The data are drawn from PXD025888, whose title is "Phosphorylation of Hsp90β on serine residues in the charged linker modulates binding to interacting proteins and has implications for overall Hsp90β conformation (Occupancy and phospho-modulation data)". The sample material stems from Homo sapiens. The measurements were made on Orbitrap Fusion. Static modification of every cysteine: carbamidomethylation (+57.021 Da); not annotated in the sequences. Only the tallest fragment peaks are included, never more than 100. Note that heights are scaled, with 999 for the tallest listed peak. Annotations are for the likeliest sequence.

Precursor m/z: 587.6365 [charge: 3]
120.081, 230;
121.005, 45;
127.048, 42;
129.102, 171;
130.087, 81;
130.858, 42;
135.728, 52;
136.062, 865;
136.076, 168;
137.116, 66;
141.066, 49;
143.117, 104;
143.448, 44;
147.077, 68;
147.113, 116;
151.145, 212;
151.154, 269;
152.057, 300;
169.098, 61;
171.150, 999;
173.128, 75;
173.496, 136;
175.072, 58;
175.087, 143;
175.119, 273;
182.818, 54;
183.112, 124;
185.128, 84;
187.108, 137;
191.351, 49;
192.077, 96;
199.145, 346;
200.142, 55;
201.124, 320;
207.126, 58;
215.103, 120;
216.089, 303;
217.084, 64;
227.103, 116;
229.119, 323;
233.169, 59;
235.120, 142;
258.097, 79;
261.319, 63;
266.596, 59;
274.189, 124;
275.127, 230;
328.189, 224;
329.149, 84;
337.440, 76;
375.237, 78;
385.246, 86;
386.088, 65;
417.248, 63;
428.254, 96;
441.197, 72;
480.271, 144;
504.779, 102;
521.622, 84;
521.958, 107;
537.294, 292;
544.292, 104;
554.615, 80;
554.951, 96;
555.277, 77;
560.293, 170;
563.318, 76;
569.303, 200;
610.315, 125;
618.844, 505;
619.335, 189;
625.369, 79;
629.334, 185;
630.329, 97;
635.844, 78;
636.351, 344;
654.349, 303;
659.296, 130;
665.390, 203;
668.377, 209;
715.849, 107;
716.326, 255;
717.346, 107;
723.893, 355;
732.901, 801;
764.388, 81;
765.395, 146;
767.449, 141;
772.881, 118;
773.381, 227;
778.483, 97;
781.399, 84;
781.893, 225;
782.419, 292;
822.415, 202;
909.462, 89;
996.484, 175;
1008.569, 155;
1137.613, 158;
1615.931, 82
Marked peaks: 171.150 (a2); 175.119 (y1); 199.145 (b2); 274.189 (y2); 328.189 (b3); 441.197 (y3); 480.271 (y4-H3PO4); 504.779 (y9-H3PO4++); 537.294 (y5-H3PO4); 554.615 (y14+++); 554.951 (y14+++ iso1); 555.277 (y14+++ iso2); 569.303 (y10-H3PO4++); 618.844 (y11-H3PO4++); 619.335 (y11-H3PO4++ iso1); 665.390 (y6-H3PO4); 668.377 (y12-H3PO4++); 717.346 (y12++); 732.901 (y13-H3PO4++); 772.881 (y13-H2O++); 773.381 (y13-NH3++); 778.483 (y7-H3PO4); 781.893 (y13++); 782.419 (y14-H3PO4++); 822.415 (y14-H2O++); 1008.569 (y9-H3PO4); 1137.613 (y10-H3PO4)
Suggested sequence: VVEVVEETIKGHS(ph)VR
Probability: 99%
Not ruled out: -
PTMs: phosphorylation on S13; Formula: C73H126N21O27P; Calculated monoisotopic mass: 1759.8870 Da; Bond coverage: 6 of 14; Protein match: Threonylcarbamoyladenosine tRNA methylthiotransferase (CDKAL1, Q5VV42); Position in protein: 163-177; Organism: Homo sapiens; Order not shown by the fragments: V4-H12